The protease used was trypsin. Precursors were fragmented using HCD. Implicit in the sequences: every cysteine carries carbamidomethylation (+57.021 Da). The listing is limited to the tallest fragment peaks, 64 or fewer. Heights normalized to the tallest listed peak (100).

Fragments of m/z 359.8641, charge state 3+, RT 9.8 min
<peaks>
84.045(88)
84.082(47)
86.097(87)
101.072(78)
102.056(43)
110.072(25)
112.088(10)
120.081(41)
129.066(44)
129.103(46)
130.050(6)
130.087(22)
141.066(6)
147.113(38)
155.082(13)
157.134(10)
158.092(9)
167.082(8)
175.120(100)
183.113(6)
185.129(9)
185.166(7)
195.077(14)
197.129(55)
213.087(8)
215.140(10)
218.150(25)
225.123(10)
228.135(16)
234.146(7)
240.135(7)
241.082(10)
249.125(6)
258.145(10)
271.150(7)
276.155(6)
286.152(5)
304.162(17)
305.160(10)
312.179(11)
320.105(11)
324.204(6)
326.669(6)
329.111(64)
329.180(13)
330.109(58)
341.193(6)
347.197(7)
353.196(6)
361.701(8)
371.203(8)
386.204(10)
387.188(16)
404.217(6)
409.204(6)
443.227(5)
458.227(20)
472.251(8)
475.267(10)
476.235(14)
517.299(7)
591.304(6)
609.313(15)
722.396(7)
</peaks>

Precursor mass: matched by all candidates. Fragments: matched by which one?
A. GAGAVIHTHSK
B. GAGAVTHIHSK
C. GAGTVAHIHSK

A (GAGAVIHTHSK).

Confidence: firm
Peak assignments:
* 86.10 = imm. L/I
* 101.07 = a(2)
* 84.08 = imm. K-NH3
* 129.10 = y(1)-H2O
* 129.07 = b(2)
* 147.11 = y(1)
* 110.07 = imm. H
* 130.09 = y(1)-NH3
* 228.14 = GAV internal
* 609.31 = y(5)
* 475.27 = y(9)(2+)
* 305.16 = y(5)(2+)
* 158.09 = a(3)
* 371.20 = y(3)
* 472.25 = y(4)
* 361.70 = y(6)(2+)
* 722.40 = y(6)
* 234.15 = y(2)
* 591.30 = y(5)-H2O
* 353.20 = y(3)-H2O